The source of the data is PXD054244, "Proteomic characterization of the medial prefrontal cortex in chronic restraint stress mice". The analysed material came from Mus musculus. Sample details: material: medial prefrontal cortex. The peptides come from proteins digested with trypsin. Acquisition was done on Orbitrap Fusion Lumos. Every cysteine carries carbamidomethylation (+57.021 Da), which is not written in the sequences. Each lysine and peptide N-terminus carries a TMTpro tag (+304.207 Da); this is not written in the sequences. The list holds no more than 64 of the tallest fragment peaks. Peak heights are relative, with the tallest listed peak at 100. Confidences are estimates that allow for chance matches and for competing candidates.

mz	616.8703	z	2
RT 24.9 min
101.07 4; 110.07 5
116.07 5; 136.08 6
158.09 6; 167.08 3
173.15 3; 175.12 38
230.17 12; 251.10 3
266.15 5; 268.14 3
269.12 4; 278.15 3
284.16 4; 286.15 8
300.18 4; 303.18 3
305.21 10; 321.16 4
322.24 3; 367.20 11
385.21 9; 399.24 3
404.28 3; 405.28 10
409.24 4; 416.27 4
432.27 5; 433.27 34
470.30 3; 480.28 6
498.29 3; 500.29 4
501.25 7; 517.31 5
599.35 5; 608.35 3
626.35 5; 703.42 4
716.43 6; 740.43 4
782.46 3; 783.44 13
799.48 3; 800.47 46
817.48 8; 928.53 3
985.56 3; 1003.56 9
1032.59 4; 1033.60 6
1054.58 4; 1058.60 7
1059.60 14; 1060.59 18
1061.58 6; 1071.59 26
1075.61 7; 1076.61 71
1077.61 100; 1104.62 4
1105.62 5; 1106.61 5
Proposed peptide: QPSVTLQR
Confidence in the match: 0.99
Next best: none
PTMs: only the fixed ones
Error: +4.2 ppm
Matched intensity: 38%
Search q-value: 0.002
Measured neutral mass: 1231.726 Da
Fragment ions:
ion	m/z
immonium Q	101.07
y1-NH3	158.09
y1	175.12
internal PSV-H2O	266.15
internal PSV	284.16
y2-NH3	286.15
y5-NH3^2	300.18
y2	303.18
internal PSVT	385.21
y3-NH3	399.24
a1	405.28
y3	416.27
b1	433.27
internal PSVTL	498.29
y4-NH3	500.29
y4	517.31
b3-H2O	599.35
prec-NH3^2	608.35
y6	703.42
b4	716.43
y7-H2O	782.46
y7-NH3	783.44
b5-H2O	799.48
y7	800.47
b5	817.48
b7	1058.60